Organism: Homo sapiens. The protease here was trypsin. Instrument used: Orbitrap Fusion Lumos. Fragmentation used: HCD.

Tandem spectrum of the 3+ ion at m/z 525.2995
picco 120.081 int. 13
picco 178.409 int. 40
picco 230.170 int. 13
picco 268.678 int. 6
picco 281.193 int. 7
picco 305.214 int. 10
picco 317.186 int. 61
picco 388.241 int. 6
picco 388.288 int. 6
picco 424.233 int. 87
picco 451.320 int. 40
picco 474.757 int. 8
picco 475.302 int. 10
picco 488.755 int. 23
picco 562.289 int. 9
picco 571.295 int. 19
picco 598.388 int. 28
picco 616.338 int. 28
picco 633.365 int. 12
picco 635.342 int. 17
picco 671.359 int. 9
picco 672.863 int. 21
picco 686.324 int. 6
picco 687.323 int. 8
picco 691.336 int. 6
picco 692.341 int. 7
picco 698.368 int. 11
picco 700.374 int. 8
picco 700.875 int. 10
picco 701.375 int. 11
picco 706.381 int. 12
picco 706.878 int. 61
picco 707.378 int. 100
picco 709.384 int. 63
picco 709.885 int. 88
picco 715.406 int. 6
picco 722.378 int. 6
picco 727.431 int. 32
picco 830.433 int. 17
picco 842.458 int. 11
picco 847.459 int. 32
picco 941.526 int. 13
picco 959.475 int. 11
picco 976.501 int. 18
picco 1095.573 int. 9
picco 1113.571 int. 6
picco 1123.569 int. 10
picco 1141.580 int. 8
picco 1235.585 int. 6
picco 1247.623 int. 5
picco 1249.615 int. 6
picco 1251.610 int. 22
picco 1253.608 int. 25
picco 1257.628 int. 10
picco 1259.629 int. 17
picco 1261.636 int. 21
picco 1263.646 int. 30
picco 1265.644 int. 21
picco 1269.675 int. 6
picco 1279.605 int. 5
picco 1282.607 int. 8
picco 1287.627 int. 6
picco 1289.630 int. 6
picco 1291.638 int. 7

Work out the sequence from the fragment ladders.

In neutral form, the 3+ precursor at m/z 525.2995 has a mass of 1572.877 Da.

y series, read from the C-terminus, beginning at water plus a proton (19.018):
y1 451.320: +432.302 = K(+304.21)
y2 598.388: +147.068 = F
y3 727.431: +129.043 = E
y4 842.458: +115.027 = D
y5 941.526: +99.068 = V
y7 1113.571: +172.045 = maybe D + G; order not shown
Taking the last y ion from MH+ leaves 460.31 = R with the terminal +304.21

With a proton (1.007) as the starting point, the b ladder from the N-terminus reads:
b ion 633.365: +632.358 = residues left unassigned
b ion 847.459: +214.094 = maybe D + V; order not shown
b ion 976.501: +129.042 = E
b ion 1123.569: +147.068 = F
From the final b ion to the whole peptide (MH+ minus water): 432.30 = K(+304.21)

What the steps support is [TMTpro]-R[172.045 Da]VDEFK[TMTpro]; they leave the rest open.

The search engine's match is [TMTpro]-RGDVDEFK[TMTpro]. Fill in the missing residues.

The gap of 172.045 is GD, calculated 172.048.
Total: 1572.876 Da calculated, 1572.877 Da from the precursor.

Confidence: 99%
What each peak is: 424.233 = b5(2+), 317.186 = b3(2+), 451.320 = y1, 727.431 = y3, 847.459 = b5, 616.338 = b3-17, 598.388 = y2, 488.755 = b6(2+), 976.501 = b6, 830.433 = b5-17, 941.526 = y5, 120.081 = imm(F), 633.365 = b3, 842.458 = y4, 959.475 = b6-17, 1123.569 = b7, 305.214 = whole tag, 562.289 = b7(2+), 1095.573 = y7-18, 715.406 = b4-17, 1113.571 = y7